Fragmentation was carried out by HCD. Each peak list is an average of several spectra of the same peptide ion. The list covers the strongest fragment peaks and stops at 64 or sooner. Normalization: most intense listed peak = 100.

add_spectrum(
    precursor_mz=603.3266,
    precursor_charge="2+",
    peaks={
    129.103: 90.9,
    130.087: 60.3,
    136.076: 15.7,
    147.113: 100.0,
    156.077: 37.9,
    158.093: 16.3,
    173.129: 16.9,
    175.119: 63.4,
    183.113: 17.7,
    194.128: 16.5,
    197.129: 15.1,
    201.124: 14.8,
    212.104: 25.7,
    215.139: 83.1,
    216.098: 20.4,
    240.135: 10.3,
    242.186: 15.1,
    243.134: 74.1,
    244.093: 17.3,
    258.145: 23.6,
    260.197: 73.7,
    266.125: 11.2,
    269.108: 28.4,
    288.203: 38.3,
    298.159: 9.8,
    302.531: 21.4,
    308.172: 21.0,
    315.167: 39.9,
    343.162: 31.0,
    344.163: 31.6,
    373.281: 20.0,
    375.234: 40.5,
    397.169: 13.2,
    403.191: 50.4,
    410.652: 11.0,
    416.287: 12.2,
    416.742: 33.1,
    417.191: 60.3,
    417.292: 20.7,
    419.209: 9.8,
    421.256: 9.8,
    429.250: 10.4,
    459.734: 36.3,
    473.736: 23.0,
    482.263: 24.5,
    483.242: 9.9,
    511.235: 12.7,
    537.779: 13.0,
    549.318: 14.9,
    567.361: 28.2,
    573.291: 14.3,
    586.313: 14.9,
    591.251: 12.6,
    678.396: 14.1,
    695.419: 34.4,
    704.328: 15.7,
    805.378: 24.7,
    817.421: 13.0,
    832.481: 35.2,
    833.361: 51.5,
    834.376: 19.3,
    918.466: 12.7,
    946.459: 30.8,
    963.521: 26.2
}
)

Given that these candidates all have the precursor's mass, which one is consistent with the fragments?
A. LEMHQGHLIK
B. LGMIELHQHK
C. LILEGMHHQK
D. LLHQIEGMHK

The answer is A. b and y ions matched: 14 for A, 1 for B, 1 for C and 1 for D.

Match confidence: 0.99
Annotation:
147.11	y1
129.10	y1-H2O
215.14	a2
243.13	b2
260.20	y2
130.09	y1-NH3
417.19	b7^2
832.48	y7
695.42	y6
416.74	y7^2
946.46	b8
269.11	internal-MH
567.36	y5
963.52	y8
482.26	y8^2
473.74	b8^2
308.17	internal-GHL
373.28	y3
242.19	y2-H2O
678.40	y6-NH3
397.17	internal-MHQ
537.78	y9-H2O^2
918.47	a8
511.24	b4
266.13	internal-HQ
483.24	a4
421.26	internal-GHLI